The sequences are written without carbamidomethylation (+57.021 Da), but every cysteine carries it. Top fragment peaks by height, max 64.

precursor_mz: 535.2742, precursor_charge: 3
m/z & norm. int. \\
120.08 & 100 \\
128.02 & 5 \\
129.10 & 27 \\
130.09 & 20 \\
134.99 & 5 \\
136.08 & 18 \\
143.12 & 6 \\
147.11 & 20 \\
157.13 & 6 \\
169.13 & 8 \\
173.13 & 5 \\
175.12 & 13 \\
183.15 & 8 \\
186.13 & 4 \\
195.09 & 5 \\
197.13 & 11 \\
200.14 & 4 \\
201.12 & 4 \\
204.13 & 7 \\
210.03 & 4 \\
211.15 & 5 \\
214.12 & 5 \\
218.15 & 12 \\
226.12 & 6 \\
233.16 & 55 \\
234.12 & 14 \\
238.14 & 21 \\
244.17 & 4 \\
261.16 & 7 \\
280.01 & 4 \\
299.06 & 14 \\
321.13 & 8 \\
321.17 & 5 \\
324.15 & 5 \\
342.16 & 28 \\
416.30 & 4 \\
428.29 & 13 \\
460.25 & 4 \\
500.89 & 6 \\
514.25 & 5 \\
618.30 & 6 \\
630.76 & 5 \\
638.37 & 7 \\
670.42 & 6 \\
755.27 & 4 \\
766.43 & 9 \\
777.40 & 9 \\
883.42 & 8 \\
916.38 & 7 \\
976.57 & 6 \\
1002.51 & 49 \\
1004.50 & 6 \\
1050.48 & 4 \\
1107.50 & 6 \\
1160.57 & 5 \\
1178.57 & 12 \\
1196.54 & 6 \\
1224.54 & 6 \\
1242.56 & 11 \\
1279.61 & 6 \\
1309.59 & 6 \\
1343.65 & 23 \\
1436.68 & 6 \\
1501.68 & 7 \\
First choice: FIFGHPQMMSPLAK
Reliability: moderate, 80%
Runners-up: none found
Assigned peaks: 120.08 (imm. F); 129.10 (y1-H2O+); 130.09 (y1-NH3+); 147.11 (y1+); 183.15 (int. PL-CO); 195.09 (int. GH); 200.14 (y2-H2O+); 201.12 (y2-NH3+); 211.15 (int. PL); 218.15 (y2+); 226.12 (int. PQ); 233.16 (a2+); 261.16 (b2+); 342.16 (int. FGH); 428.29 (y4+); 777.40 (y7+); 1002.51 (y9+); 1178.57 (y11-H2O+); 1343.65 (y12+)

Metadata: Organisms in this study: Chlamydomonas reinhardtii and Saccharomyces cerevisiae. Conditions of this sample: material: cell lysate; medium: full medium with 2% glucose; extract: GFP-Trap co-immunoprecipitation, on-bead tryptic digest. Proteolysis: trypsin. Spectra from Q Exactive HF. The software merged each recognised isotope cluster into one peak at charge 1.